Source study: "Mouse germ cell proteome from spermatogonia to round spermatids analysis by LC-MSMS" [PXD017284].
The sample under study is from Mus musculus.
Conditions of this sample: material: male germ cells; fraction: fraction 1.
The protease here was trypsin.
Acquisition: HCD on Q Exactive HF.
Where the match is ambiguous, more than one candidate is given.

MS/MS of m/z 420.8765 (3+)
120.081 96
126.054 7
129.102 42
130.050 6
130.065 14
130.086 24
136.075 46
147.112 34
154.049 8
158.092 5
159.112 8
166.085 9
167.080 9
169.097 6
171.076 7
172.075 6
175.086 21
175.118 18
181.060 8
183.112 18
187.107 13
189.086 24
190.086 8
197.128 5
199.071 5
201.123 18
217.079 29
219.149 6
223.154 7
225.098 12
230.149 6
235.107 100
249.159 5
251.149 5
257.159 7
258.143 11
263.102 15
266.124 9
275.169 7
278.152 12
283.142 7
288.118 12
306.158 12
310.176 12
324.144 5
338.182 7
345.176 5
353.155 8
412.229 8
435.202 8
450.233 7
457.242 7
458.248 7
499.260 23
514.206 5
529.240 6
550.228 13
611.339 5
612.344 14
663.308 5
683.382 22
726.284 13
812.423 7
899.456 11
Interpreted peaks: 147.112 y_1 | 275.169 y_2 | 412.229 y_3 | 499.260 y_4 | 612.344 y_5 | 683.382 y_6 | 812.423 y_7 | 899.456 y_8 | 450.233 y_8^2 | 263.102 b_2 | 129.102 y_1-H2O | 130.086 y_1-NH3 | 257.159 y_2-H2O | 258.143 y_2-NH3 | 235.107 a_2 | 159.112 int VS-CO | 169.097 int VS-H2O | 183.112 int IS-H2O | 187.107 int VS | 189.086 int SE-CO | 199.071 int SE-H2O | 201.123 int IS | 217.079 int SE | 225.098 int SH | 266.124 int HQ | 288.118 int SEA | 338.182 int ISH | 353.155 int SHQ | 120.081 F immonium
Interpretation: DFVSEAISHQK (confidence 99%)
PTMs: none
Molecular formula: C55H85N15O19
Calculated monoisotopic mass: 1259.6146 Da
Bond coverage: 9 of 10
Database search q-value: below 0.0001
Protein's organism: Mus musculus